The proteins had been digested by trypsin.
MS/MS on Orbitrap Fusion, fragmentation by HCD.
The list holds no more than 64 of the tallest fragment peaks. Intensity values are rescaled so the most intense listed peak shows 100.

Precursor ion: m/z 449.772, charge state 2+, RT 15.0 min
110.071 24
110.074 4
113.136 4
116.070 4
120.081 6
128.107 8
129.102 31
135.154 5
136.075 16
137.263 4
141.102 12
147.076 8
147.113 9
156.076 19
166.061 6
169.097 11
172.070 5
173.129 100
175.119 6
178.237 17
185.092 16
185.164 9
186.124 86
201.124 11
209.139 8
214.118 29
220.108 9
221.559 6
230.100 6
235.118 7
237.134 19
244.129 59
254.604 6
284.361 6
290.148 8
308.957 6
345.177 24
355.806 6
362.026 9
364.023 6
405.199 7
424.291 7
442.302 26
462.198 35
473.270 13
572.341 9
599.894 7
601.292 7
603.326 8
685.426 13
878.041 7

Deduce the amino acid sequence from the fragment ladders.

The precursor at m/z 449.772, charge 2+, has a neutral mass of 897.529 Da.

y series, C-terminal end first, starting from the mass of water plus a proton (19.018):
y1 147.076: +128.058 = Q
y2 244.129: +97.053 = P
y3 345.177: +101.048 = T
y4 473.270: +128.093 = K
y5 572.341: +99.071 = V
y6 685.426: +113.085 = L/I
MH+ - last y ion: 213.11 = a gap consistent with G + R, or N + V

Sequence with mass gaps: (213.11 Da)LVKTPQ. Leu and Ile weigh the same, so both are written L.

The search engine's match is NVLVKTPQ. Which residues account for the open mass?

213.11: NV, 213.111 by calculation
Calculated mass 897.528 Da; observed 897.529 Da.

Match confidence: secure
Interpreted peaks:
147.076: y1+
244.129: y2+
345.177: y3+
473.270: y4+
572.341: y5+
685.426: y6+
214.118: b2+
186.124: a2+
442.302: internal LVKT